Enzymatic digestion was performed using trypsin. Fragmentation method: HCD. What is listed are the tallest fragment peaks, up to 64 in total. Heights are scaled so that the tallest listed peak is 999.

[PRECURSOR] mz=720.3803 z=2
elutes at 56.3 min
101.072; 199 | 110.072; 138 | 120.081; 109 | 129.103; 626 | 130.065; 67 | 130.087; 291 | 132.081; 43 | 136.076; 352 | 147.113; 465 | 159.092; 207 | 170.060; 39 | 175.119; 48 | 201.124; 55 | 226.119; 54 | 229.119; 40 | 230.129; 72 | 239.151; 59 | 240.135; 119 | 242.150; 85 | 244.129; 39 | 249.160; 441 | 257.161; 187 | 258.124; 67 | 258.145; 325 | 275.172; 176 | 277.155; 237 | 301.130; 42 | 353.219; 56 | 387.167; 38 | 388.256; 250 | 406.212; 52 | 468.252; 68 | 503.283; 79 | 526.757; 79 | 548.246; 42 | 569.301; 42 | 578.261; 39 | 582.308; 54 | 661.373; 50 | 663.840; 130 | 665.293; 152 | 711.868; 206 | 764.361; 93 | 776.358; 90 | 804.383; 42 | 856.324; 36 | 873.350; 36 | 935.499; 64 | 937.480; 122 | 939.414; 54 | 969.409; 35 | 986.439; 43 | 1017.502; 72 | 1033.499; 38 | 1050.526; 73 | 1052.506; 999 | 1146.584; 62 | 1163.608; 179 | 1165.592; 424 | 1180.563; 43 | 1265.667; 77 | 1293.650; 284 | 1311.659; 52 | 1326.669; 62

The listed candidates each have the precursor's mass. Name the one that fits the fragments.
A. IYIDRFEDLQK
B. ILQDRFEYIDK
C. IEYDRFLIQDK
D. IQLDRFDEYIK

Option A.

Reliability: 0.99
Peak annotations: [(1052.506, "b8"), (129.103, "y1-H2O"), (147.113, "y1"), (249.160, "a2"), (1165.592, "b9"), (136.076, "imm Y"), (258.145, "y2-NH3"), (130.087, "y1-NH3"), (1293.650, "b10"), (388.256, "y3"), (277.155, "b2"), (711.868, "prec-NH3++"), (101.072, "imm Q"), (257.161, "y2-H2O"), (1163.608, "y9"), (275.172, "y2"), (663.840, "y10++"), (937.480, "b7"), (120.081, "imm F"), (242.150, "int(LQ)"), (526.757, "b8++"), (503.283, "y4"), (1050.526, "y8"), (468.252, "y7++"), (935.499, "y7"), (1146.584, "y9-NH3"), (1326.669, "y10"), (201.124, "int(ID-CO)"), (582.308, "y9++"), (661.373, "b5"), (548.246, "int(DRFE)"), (229.119, "int(ID)"), (1033.499, "y8-NH3")]